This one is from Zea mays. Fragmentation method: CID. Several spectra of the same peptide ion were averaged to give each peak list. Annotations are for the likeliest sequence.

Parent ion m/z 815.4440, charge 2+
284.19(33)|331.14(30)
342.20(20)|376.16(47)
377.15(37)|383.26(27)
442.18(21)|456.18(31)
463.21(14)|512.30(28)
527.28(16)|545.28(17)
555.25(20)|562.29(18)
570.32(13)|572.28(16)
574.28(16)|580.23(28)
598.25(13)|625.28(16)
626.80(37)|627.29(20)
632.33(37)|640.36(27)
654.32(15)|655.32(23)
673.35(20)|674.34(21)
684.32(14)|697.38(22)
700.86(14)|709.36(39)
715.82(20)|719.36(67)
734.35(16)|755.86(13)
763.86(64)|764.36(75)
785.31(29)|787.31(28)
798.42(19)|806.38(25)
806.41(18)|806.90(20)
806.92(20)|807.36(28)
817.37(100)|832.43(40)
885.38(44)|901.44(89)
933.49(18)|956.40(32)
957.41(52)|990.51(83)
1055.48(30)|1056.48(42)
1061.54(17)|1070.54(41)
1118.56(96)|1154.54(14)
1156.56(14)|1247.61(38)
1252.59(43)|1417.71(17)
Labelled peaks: 1118.56 = y12+, 990.51 = y10+, 719.36 = y7+, 832.43 = y8+, 709.36 = y15++, 1247.61 = y13+, 632.33 = y6+, 284.19 = b3+, 512.30 = b5+, 383.26 = b4+, 640.36 = b7+, 697.38 = b8+, 806.92 = prec-NH3++, 798.42 = b9+, 806.41 = prec-H2O++, 933.49 = y9+, 1061.54 = y11+, 1417.71 = y15+, 527.28 = y5-H2O+
Match: IVAVEGAGTLSSADLAR (99%)
Modifications: none
Elemental formula: C69H120N20O25
Calculated monoisotopic mass: 1628.8733 Da